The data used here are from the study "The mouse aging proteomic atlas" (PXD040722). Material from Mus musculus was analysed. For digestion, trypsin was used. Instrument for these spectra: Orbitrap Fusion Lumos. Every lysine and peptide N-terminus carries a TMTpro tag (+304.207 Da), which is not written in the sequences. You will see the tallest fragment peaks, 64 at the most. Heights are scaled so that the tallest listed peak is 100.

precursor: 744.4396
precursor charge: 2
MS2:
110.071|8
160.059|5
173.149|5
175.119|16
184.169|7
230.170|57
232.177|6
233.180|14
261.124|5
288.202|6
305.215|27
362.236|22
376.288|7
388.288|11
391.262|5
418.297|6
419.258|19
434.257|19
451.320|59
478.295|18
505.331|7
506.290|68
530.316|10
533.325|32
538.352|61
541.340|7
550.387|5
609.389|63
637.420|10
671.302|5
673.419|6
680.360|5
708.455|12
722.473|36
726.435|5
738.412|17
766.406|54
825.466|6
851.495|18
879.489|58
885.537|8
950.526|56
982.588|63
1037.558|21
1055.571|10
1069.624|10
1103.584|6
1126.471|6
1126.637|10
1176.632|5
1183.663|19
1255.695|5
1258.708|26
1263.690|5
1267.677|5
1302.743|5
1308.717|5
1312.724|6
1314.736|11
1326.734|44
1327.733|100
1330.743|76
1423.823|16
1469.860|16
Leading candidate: GGSPYLASK
Assignment confidence: confident, 99%
Calculated mass: 1486.8641 Da | Error: +0.4 ppm | Matched intensity: 52% | Bonds covered: 8 of 8 | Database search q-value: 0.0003 | Source protein: DnaJ homolog subfamily C member 15 (Dnajc15, Q78YY6) | Protein positions: 126-134 | Species: Mus musculus | Precursor neutral mass: 1486.865 Da
Labelled peaks:
506.29  b3
609.39  y3
982.59  y6
538.35  y2
451.32  y1
879.49  b6
950.53  b7
766.41  b5
722.47  y4
305.22  cleaved tag
362.24  b1
1037.56  b8
419.26  b2
851.50  a6
478.30  a3
738.41  a5
1126.64  y8
1069.62  y7
885.54  y5
261.12  PY internal
391.26  a2